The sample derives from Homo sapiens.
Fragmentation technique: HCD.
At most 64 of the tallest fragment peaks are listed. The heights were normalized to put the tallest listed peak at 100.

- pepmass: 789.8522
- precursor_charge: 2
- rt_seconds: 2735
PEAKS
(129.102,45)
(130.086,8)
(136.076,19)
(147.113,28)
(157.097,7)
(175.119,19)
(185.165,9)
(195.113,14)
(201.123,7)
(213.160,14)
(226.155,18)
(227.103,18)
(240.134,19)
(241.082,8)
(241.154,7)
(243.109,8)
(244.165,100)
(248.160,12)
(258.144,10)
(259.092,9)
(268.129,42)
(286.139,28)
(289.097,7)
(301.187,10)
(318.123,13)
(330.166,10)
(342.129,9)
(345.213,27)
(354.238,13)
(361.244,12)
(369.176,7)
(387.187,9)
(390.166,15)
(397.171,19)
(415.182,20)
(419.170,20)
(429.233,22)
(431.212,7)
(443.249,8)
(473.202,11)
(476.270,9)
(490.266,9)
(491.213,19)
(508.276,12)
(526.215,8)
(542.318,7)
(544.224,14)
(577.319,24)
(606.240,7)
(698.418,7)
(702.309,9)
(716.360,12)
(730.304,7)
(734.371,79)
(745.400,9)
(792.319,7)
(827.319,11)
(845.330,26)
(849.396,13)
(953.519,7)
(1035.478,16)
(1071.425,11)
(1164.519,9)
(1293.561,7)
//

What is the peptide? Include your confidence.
{"REEEWDPEYTPK": "probable, 90%"}

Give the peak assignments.
129.102 [y1-H2O] | 130.086 [y1-NH3] | 136.076 [Y immonium] | 147.113 [y1] | 226.155 [y2-H2O] | 244.165 [y2] | 342.129 [int(DPE)] | 345.213 [y3] | 390.166 [int(PEY)] | 490.266 [y4-H2O] | 491.213 [int(PEYT)] | 508.276 [y4] | 716.360 [y6-H2O] | 734.371 [y6] | 849.396 [y7] | 1035.478 [y8] | 1164.519 [y9] | 1293.561 [y10]

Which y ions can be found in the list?
y1, y2, y3, y4, y6, y7, y8, y9 and y10.

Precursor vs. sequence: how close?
-6.3 ppm, based on a calculated m/z of 789.8572.

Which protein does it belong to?
Thyroid hormone receptor-associated protein 3 (THRAP3, Q9Y2W1), residues 865 to 876.